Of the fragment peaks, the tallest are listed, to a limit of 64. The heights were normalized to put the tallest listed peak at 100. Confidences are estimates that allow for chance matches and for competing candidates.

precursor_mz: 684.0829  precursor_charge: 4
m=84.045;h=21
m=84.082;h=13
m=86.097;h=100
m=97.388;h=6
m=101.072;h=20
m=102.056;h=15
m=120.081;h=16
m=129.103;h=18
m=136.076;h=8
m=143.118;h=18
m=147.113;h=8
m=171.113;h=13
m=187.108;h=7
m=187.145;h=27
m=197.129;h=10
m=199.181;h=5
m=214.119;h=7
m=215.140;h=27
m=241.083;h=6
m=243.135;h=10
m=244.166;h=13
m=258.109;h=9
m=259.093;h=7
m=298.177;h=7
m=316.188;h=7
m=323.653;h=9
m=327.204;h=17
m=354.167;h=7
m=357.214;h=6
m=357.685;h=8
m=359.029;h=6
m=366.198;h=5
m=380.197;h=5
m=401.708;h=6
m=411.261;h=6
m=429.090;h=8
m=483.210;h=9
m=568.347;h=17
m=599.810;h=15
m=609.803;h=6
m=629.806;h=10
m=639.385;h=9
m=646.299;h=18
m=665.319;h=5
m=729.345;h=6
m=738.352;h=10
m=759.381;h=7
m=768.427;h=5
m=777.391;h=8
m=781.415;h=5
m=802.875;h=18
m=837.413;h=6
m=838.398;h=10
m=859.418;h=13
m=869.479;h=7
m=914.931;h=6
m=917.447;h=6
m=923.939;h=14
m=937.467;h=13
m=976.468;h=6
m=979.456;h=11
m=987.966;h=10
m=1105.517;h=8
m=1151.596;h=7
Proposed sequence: KM[+15.9949]QQNIQELEEQLEEEESARQK
Estimated probability: 90%
Molecular formula: C111H185N33O45S
Precursor error: +3.7 ppm
Bonds covered: 10 of 21
Taxon: Homo sapiens
Neutral mass: 2732.302 Da
Stretches of unproven order: K1-N5, E11-Q12, E15-Q21
Explained peaks:
m=84.045;h=21 = immonium E-H2O
m=84.082;h=13 = immonium K-NH3
m=86.097;h=100 = immonium L/I
m=97.388;h=6 = unassigned
m=101.072;h=20 = immonium Q
m=102.056;h=15 = immonium E
m=120.081;h=16 = unassigned
m=129.103;h=18 = y1-H2O
m=136.076;h=8 = unassigned
m=143.118;h=18 = unassigned
m=147.113;h=8 = y1
m=171.113;h=13 = unassigned
m=187.108;h=7 = unassigned
m=187.145;h=27 = unassigned
m=197.129;h=10 = unassigned
m=199.181;h=5 = unassigned
m=214.119;h=7 = unassigned
m=215.140;h=27 = unassigned
m=241.083;h=6 = unassigned
m=243.135;h=10 = unassigned
m=244.166;h=13 = unassigned
m=258.109;h=9 = unassigned
m=259.093;h=7 = unassigned
m=298.177;h=7 = unassigned
m=316.188;h=7 = unassigned
m=323.653;h=9 = b5(2+)
m=327.204;h=17 = unassigned
m=354.167;h=7 = unassigned
m=357.214;h=6 = unassigned
m=357.685;h=8 = unassigned
m=359.029;h=6 = unassigned
m=366.198;h=5 = unassigned
m=380.197;h=5 = b6(2+)
m=401.708;h=6 = unassigned
m=411.261;h=6 = unassigned
m=429.090;h=8 = unassigned
m=483.210;h=9 = unassigned
m=568.347;h=17 = unassigned
m=599.810;h=15 = unassigned
m=609.803;h=6 = y10(2+)
m=629.806;h=10 = b10(2+)
m=639.385;h=9 = unassigned
m=646.299;h=18 = b5
m=665.319;h=5 = y11-NH3(2+)
m=729.345;h=6 = y12-H2O(2+)
m=738.352;h=10 = y12(2+)
m=759.381;h=7 = b6
m=768.427;h=5 = unassigned
m=777.391;h=8 = unassigned
m=781.415;h=5 = unassigned
m=802.875;h=18 = y13(2+)
m=837.413;h=6 = unassigned
m=838.398;h=10 = unassigned
m=859.418;h=13 = y14(2+)
m=869.479;h=7 = unassigned
m=914.931;h=6 = y15-H2O(2+)
m=917.447;h=6 = unassigned
m=923.939;h=14 = y15(2+)
m=937.467;h=13 = unassigned
m=976.468;h=6 = y8
m=979.456;h=11 = y16-NH3(2+)
m=987.966;h=10 = y16(2+)
m=1105.517;h=8 = y9
m=1151.596;h=7 = unassigned

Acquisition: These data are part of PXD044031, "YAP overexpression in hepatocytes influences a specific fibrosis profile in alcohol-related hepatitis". The sample is from Homo sapiens. The study examines fibrogenesis in severe alcohol-related hepatitis and how YAP-activated hepatocytes influence myofibroblast stimulation. Bulk proteomics compared soluble and insoluble protein fractions of liver tissue from patients with severe alcohol-related hepatitis, alcohol-related cirrhosis and healthy controls. Conditions of this sample: material: liver tissue; extract: insoluble fraction (RIPA pellet re-extraction). The peptides come from proteins digested with trypsin. Spectra were recorded on Q Exactive Plus using HCD fragmentation.